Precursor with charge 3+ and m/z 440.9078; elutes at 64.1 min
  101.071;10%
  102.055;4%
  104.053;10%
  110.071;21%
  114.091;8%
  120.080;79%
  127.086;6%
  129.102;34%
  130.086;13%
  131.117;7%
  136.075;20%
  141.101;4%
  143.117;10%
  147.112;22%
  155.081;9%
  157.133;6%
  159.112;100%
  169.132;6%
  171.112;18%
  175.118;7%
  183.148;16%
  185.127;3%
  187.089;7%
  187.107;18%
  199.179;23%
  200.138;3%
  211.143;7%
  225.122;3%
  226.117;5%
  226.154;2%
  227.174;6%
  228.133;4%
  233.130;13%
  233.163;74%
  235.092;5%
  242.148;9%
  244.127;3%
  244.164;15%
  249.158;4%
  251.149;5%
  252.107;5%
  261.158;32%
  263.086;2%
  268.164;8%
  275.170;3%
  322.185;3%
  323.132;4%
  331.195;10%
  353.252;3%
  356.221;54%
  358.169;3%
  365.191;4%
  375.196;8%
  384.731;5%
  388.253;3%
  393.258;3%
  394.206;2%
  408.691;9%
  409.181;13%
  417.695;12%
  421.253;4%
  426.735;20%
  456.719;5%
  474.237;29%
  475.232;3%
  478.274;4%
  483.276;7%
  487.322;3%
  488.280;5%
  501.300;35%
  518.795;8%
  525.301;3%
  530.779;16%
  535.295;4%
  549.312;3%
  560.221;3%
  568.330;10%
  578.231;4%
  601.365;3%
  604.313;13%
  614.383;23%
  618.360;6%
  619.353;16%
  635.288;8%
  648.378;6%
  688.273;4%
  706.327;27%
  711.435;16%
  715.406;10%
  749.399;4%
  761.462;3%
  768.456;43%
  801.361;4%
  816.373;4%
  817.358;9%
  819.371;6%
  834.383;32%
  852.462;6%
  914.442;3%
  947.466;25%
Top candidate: IFILQAC[Carbamidomethyl]RGDK [0.99]
Modifications: carbamidomethylation on C7
Chemical formula: C58H97N17O16S
Calculated mass: 1319.7020 Da
Error: -0.3 ppm
Intensity explained: 38%
Backbone bonds with an ion: 7 of 10
Measured neutral mass: 1319.702 Da
Explained peaks: immonium F = 120.080; a2+ = 233.163; y1-H2O+ = 129.102; y7+ = 834.383; b2+ = 261.158; y8++ = 474.237; y6+ = 706.327; y8+ = 947.466; y1+ = 147.112; y9++ = 530.779; y10++ = 604.313; y7-NH3++ = 409.181; y1-NH3+ = 130.086; y7++ = 417.695; immonium Q = 101.071; y7-H2O++ = 408.691; y7-NH3+ = 817.358; y5+ = 635.288; y7-H2O+ = 816.373; y2-H2O+ = 244.127; b4+ = 487.322

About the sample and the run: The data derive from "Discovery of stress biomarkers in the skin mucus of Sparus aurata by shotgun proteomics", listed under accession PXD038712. The sample was sourced from Sparus aurata. Conditions of this sample: material: skin mucus; treatment: hypoxia. enzyme=trypsin. Measurements were performed with Q Exactive as the instrument.